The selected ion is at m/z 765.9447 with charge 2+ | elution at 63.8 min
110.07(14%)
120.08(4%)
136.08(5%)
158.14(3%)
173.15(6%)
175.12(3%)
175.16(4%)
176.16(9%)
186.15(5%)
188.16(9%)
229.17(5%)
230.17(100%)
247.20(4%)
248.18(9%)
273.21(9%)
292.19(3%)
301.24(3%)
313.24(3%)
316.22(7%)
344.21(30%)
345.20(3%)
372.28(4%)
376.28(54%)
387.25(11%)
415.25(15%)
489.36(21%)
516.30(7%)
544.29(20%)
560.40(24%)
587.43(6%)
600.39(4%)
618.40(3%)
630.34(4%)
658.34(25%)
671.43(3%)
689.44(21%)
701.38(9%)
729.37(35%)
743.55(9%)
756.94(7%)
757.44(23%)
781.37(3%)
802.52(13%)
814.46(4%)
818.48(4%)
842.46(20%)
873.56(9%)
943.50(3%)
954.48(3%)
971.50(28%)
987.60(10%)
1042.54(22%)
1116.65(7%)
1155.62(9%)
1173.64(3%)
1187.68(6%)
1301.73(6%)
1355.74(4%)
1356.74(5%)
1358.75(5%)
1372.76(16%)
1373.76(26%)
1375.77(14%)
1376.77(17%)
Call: (+229.16)-NAENAIEALK(+229.16)
Match confidence: 99%
Not ruled out: none close
PTMs: a TMT 6/10/11-plex tag on the N-terminus and a TMT 6/10/11-plex tag on K10 | Monoisotopic mass: 1529.8819 Da | Precursor mass error: -4.6 ppm | Matched intensity: 71% | Backbone bonds with an ion: 9 of 9 | Precursor neutral mass: 1529.875 Da
Peak assignments: tag ion = 230.17, a1 = 316.22, b1 = 344.21, y1 = 376.28, a2 = 387.25, b2 = 415.25, y2 = 489.36, a3 = 516.30, b3 = 544.29, y3 = 560.40, a4 = 630.34, b4 = 658.34, y4-H2O = 671.43, y4 = 689.44, a5 = 701.38, b5 = 729.37, prec-H2O^2 = 756.94, prec-NH3^2 = 757.44, y5 = 802.52, a6 = 814.46, b6 = 842.46, y6 = 873.56, a7 = 943.50, b7-NH3 = 954.48, b7 = 971.50, y7 = 987.60, b8 = 1042.54, y8 = 1116.65, b9 = 1155.62, y9 = 1187.68

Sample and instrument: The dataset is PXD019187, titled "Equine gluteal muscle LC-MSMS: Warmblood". Origin (species): Equus caballus. Sample conditions: strain: Warmblood; material: gluteus medius muscle; mixed groups: myofibrillar myopathy and control horses in one TMT10 set; extract: RIPA buffer protein extract, tryptic peptides. The proteins were cleaved with trypsin. Tandem mass spectra were obtained on Q Exactive HF.